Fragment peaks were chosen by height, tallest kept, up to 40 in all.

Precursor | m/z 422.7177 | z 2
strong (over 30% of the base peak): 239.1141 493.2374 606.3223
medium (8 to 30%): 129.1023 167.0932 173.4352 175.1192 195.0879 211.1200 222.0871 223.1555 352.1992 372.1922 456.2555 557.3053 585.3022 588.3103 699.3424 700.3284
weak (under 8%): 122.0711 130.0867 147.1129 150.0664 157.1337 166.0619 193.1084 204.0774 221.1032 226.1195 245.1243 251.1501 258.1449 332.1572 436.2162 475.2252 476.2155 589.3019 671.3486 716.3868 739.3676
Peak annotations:
175.1192,y1 +R
436.2162,y4 +SSS
493.2374,y5 +G
606.3223,y6 +I
372.1922,y7^2 +H
239.1141,b2 +TH
352.1992,b3 +I
245.1243,y2-17
332.1572,y3-17
475.2252,y5-18
476.2155,y5-17
588.3103,y6-18
221.1032,b2-18
211.1200,a2
223.1555,int(HI-28)
251.1501,int(HI)
258.1449,int(IGS)
Sequences that fit:
1. THIGSSSR [99%]
Theoretical neutral mass: 843.4199 Da
Share of listed intensity explained: 61%
Cleavages seen: 5 of 7
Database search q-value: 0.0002
Species: Mus musculus
Observed mass: 843.421 Da
Order taken from the database: none

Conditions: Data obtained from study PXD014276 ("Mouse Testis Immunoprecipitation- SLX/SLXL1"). Taxon: Mus musculus. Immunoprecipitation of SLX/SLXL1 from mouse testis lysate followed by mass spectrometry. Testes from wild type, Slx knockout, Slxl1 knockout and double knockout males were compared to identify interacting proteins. Conditions of this sample: material: testis lysate; treatment: SLX/SLXL1 antibody immunoprecipitation. Digested with trypsin. Tandem mass spectra were obtained by HCD.